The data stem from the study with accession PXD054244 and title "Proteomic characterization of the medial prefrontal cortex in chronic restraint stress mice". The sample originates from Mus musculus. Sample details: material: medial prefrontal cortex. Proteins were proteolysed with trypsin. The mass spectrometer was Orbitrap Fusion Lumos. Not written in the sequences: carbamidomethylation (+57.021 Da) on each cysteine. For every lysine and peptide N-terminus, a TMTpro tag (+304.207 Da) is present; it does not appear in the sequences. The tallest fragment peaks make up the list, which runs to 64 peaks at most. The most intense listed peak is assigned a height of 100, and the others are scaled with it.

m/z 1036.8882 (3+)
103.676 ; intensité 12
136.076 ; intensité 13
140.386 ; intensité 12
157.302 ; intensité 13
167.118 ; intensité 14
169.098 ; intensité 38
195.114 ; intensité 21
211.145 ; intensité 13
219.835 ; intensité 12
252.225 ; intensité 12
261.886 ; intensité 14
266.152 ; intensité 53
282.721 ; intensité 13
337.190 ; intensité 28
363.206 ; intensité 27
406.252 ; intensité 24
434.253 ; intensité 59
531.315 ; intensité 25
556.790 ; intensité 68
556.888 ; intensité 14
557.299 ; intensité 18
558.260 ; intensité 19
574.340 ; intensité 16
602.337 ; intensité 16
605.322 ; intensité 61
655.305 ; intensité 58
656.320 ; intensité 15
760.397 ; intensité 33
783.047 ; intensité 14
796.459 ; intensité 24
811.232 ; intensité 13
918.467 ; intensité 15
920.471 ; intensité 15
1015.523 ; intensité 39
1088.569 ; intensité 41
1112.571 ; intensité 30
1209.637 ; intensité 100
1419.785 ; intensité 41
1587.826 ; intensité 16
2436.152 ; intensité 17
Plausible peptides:
#1 EPPPAYEPPAPAPAPLPPPSAPSVQSSR, strong
Modified residues: only the fixed ones
Share of listed intensity explained: 72%
Backbone bonds with an ion: 11 of 27
Precursor neutral mass: 3107.643 Da
Order not fixed by the main ion series: P3-A5, Y6-E7, P8-A12, P13-A14, P15-L16, S20-A21, P22-R28
Annotation:
760.40  y7+
918.47  y9+
1015.52  y10+
1112.57  y11+
556.79  y11++
1209.64  y12+
605.32  y12++
1419.79  y14+
1587.83  y16+
434.25  b1+
531.32  b2+
796.46  b5+
1088.57  b7+
167.12  internal PP-CO
169.10  internal PA
195.11  internal PP
211.15  internal PL
266.15  internal PPA
337.19  internal PAPA
363.21  internal PPPA
558.26  internal PPAYE
136.08  imm Y